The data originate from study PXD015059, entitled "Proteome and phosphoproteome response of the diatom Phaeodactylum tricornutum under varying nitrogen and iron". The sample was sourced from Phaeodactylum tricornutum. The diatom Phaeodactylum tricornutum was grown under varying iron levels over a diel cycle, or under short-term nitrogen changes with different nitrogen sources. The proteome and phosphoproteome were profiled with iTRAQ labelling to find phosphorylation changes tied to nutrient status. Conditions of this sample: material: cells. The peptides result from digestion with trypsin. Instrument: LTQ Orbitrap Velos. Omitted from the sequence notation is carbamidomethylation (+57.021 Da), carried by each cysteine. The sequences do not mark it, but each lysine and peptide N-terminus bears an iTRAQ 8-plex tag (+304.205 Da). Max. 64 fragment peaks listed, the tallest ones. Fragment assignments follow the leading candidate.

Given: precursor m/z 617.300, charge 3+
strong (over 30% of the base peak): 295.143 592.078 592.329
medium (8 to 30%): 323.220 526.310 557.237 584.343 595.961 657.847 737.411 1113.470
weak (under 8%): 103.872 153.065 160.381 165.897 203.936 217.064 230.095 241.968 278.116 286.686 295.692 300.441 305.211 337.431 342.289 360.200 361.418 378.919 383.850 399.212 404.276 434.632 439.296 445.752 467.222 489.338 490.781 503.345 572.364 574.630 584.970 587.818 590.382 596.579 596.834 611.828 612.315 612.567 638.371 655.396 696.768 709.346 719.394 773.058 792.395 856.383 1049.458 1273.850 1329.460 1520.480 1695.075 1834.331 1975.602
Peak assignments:
| m/z | ion |
|---|---|
| 467.222 | y3 +YER |
| 709.346 | y5 +EL |
| 856.383 | y6 +M(+15.99) |
| 1113.470 | y8 +PC |
| 557.237 | y8^2 |
| 404.276 | b1 +V |
| 503.345 | b2 +V |
| 590.382 | b3 +S |
| 737.411 | b4 +M(+15.99) |
| 572.364 | b3-H2O |
| 719.394 | b4-H2O |
| 595.961 | prec-CH4SO^3 |
| 305.211 | intact tag |
Assignment: VVSM(+15.99)PCM(+15.99)ELYER - 99%
Modifications: oxidation on M4 and oxidation on M7 | Elemental formula: C71[13C]7H128N19[15N]O25S3